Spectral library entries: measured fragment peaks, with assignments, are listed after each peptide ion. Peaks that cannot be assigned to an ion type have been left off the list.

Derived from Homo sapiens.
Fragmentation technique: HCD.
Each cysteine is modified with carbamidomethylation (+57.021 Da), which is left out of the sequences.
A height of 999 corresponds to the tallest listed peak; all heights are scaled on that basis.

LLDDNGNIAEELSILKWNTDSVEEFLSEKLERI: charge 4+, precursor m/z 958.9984
#1 199.1805 / 877 = a2
#2 227.1754 / 462 = b2
#3 342.2025 / 158 = b3
#4 457.2293 / 102 = b4
#5 530.3300 / 35 = y4
#6 571.2729 / 58 = b5
#7 658.4237 / 35 = y5
#8 725.3104 / 60 = b7-NH3
#9 789.9223 / 46 = y13 2+
#10 838.3952 / 42 = b8-NH3
#11 855.4210 / 52 = b8
#12 874.5004 / 69 = y7
#13 897.9588 / 39 = y15 2+
#14 898.4530 / 64 = y15 2+ isotope
#15 930.7211 / 49 = y32 4+
#16 930.9725 / 115 = y32 4+ isotope
#17 931.2238 / 167 = y32 4+ 2nd isotope
#18 954.4886 / 55 = prec-H2O 4+
#19 954.7401 / 152 = prec-NH3 4+
#20 954.9885 / 314 = y16 2+
#21 969.8380 / 48 = y24 3+
#22 970.1714 / 134 = y24 3+ isotope
#23 987.5797 / 33 = y8
#24 993.5165 / 246 = y25 3+
#25 993.8509 / 504 = y25 3+ isotope
#26 1031.2111 / 97 = y26 3+
#27 1048.0206 / 112 = y17 2+
#28 1069.2222 / 37 = y27 3+
#29 1069.5603 / 114 = y27 3+ isotope
#30 1088.2310 / 113 = y28 3+
#31 1088.5671 / 313 = y28 3+ isotope
#32 1112.0669 / 45 = y18 2+
#33 1112.5690 / 86 = y18 2+ isotope
#34 1126.2445 / 76 = y29 3+
#35 1126.5812 / 206 = y29 3+ isotope
#36 1164.5896 / 79 = y30 3+
#37 1168.6105 / 45 = y19 2+
#38 1202.9313 / 335 = y31 3+
#39 1203.2657 / 999 = y31 3+ isotope
Est. probability: 0.99